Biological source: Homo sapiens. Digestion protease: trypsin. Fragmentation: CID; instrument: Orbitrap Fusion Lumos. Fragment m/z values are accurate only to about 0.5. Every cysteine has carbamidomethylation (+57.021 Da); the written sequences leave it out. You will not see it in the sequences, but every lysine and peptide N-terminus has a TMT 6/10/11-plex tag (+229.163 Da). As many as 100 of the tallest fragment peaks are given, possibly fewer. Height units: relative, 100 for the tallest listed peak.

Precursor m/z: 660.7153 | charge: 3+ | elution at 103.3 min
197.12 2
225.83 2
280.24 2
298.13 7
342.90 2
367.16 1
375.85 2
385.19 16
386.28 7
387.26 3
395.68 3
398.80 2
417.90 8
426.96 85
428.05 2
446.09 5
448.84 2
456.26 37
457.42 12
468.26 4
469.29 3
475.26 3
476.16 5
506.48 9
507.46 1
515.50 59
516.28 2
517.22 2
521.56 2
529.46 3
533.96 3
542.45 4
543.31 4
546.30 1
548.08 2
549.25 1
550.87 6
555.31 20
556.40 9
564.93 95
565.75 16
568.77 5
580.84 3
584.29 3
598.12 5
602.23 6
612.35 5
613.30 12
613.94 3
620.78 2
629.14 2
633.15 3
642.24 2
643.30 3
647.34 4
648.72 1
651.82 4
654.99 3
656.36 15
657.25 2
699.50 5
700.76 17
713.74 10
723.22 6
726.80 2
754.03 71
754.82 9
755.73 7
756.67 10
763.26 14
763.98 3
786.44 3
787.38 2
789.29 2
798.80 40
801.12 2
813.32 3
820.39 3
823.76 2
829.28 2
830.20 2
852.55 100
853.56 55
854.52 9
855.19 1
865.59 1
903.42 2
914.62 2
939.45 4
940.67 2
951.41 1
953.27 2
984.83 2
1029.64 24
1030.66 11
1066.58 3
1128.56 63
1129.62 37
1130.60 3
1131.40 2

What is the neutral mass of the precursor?
M = (m/z − 1.00728) × 3 = 1979.124 Da.

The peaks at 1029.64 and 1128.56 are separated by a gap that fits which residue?
For a gap of 98.92, the match is valine (V), with residue mass 99.07.

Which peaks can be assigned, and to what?
385.19: y3; 417.90: y8-18^2; 426.96: y8^2; 456.26: y4 or b2; 533.96: y10^2; 555.31: y5; 564.93: b8^2; 584.29: b3; 613.30: b9^2; 656.36: y6; 657.25: y6 M+1; 713.74: b11^2; 754.03: b12-18^2 or y14-18^2; 763.26: y14^2 or b12^2; 786.44: b5; 787.38: b5 M+1; 798.80: b13^2; 852.55: y8; 853.56: y8 M+1; 1029.64: b7; 1030.66: b7 M+1; 1066.58: y10; 1128.56: b8; 1129.62: b8 M+1

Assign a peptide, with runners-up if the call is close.
LLQDSQDVPVTVAPLR
P(correct): 99%

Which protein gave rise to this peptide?
ALS2 C-terminal-like protein (ALS2CL, Q60I27), residues 232 to 247.